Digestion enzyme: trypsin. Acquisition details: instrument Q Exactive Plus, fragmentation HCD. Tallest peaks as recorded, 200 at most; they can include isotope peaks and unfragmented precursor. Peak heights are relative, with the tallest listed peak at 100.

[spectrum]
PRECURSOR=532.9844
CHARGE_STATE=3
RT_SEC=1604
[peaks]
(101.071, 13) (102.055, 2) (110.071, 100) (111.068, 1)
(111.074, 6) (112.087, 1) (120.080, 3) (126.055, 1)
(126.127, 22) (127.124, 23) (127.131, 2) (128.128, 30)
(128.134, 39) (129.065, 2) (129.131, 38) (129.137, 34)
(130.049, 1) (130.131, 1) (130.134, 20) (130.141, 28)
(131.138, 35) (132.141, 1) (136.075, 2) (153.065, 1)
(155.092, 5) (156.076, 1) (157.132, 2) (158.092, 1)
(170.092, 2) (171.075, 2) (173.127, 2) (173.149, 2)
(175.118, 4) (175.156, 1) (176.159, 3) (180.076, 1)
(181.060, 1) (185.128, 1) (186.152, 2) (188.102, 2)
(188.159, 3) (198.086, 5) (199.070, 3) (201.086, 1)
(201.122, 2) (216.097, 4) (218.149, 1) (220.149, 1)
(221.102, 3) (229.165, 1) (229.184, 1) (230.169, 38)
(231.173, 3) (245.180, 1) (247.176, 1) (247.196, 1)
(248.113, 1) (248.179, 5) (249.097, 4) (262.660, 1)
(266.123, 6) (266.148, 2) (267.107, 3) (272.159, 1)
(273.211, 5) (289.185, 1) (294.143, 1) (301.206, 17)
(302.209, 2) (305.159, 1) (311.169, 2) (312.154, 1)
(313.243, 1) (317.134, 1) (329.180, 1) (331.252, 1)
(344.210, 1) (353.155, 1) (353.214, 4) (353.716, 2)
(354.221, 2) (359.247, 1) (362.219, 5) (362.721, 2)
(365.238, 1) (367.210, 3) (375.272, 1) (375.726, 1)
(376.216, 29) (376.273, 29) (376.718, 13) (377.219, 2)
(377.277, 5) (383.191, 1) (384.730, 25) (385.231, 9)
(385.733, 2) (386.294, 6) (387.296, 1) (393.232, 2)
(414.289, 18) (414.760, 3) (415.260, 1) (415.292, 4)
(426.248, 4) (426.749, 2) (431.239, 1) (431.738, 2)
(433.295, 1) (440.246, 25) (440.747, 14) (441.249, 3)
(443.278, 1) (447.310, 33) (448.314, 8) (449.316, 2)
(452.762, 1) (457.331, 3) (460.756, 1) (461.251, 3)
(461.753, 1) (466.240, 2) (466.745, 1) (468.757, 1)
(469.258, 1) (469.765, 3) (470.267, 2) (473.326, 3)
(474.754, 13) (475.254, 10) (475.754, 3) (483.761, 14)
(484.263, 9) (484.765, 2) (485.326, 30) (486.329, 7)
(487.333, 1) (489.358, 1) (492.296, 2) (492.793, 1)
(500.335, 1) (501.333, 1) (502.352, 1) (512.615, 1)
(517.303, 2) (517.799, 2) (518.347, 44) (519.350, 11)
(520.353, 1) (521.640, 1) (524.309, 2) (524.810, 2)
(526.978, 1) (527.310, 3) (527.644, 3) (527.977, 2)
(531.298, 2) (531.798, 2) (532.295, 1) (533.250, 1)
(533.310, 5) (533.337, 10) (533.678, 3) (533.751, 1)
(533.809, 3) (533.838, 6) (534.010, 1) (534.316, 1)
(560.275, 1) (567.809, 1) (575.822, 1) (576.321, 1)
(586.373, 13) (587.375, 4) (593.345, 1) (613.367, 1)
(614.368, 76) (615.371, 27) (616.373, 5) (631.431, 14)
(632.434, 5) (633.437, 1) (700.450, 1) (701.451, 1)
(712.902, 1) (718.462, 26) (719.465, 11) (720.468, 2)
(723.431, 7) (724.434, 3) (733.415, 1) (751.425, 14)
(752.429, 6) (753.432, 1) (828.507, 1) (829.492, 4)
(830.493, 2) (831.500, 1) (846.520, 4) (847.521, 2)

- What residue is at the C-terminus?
  Lysine (K)

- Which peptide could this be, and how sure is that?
  [+229.1629]-AIAEHQSLAAK[+229.1629] (prob. 99%)

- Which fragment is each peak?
  110.071 -> immonium H, 614.368 -> b4, 518.347 -> y3, 128.134 -> reporter ion, 129.131 -> reporter ion, 230.169 -> cleaved tag, 131.138 -> reporter ion, 129.137 -> reporter ion, 447.310 -> y2, 128.128 -> reporter ion, 485.326 -> b3, 376.216 -> b5++, 376.273 -> y1, 130.141 -> reporter ion, 615.371 -> b4 13C, 718.462 -> y5, 440.246 -> b6++, 127.124 -> reporter ion, 126.127 -> reporter ion, 130.134 -> reporter ion, 414.289 -> b2, 301.206 -> b1, 751.425 -> b5, 631.431 -> y4, 440.747 -> b6++ 13C, 483.761 -> b7++, 101.071 -> immonium Q, 376.718 -> b5++ 13C, 586.373 -> a4, 474.754 -> b7-H2O++, 519.350 -> y3 13C, 719.465 -> y5 13C, 475.254 -> b7-H2O++ 13C, 484.263 -> b7++ 13C, 448.314 -> y2 13C, 486.329 -> b3 13C, 723.431 -> a5, 111.074 -> immonium H 13C, 752.429 -> b5 13C, 266.123 -> internal HQ, 386.294 -> a2, 377.277 -> y1 13C, 632.434 -> y4 13C, 273.211 -> a1, 616.373 -> b4 13C2, 198.086 -> internal QS-H2O, 587.375 -> a4 13C, 415.292 -> b2 13C, 249.097 -> internal EH-H2O, 846.520 -> y6, 216.097 -> internal QS, 829.492 -> y6-NH3, 414.760 -> y6-H2O++, 457.331 -> a3, 527.644 -> prec-NH3+++ 13C, 231.173 -> cleaved tag 13C, 475.754 -> b7-H2O++ 13C2, 267.107 -> internal EH, 441.249 -> b6++ 13C2, 527.310 -> prec-NH3+++, 724.434 -> a5 13C, 367.210 -> b5-H2O++, 102.055 -> immonium E, 377.219 -> b5++ 13C2, 127.131 -> reporter ion, 466.240 -> internal HQSL, 531.298 -> b8-H2O++, 527.977 -> prec-NH3+++ 13C2, 492.296 -> y7++, 173.127 -> internal SL-CO, 311.169 -> internal QSL-H2O, 830.493 -> y6-NH3 13C, 201.122 -> internal SL, 302.209 -> b1 13C, 847.521 -> y6 13C, 484.765 -> b7++ 13C2, 188.102 -> internal QS-CO, 531.798 -> b8-H2O++ 13C, 720.468 -> y5 13C2, 157.132 -> internal IA-CO, 449.316 -> y2 13C2, 700.450 -> y5-H2O, 415.260 -> y6-H2O++ 13C, 431.239 -> b6-H2O++, 132.141 -> reporter ion 13C, 272.159 -> internal SLA, 576.321 -> b9++ 13C, 753.432 -> b5 13C2, 185.128 -> internal IA, 353.155 -> internal HQS, 500.335 -> y3-H2O, 329.180 -> internal QSL, 532.295 -> b8-H2O++ 13C2, 828.507 -> y6-H2O, 520.353 -> y3 13C2, 201.086 -> internal AE, 733.415 -> b5-H2O, 575.822 -> b9++, 387.296 -> a2 13C, 487.333 -> b3 13C2, 359.247 -> y1-NH3, 633.437 -> y4 13C2, 526.978 -> prec-H2O+++, 492.793 -> y7++ 13C, 701.451 -> y5-H2O 13C, 831.500 -> y6-NH3 13C2, 130.131 -> reporter ion

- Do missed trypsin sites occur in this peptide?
  No.

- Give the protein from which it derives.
  CWF19-like protein 2 (Cwf19l2, Q8BG79), residues 654 to 664.

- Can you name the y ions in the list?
  y1, y2, y3, y4, y5, y6 and y7.

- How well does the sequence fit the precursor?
  The theoretical m/z is 532.9873, which gives an error of -5.5 ppm.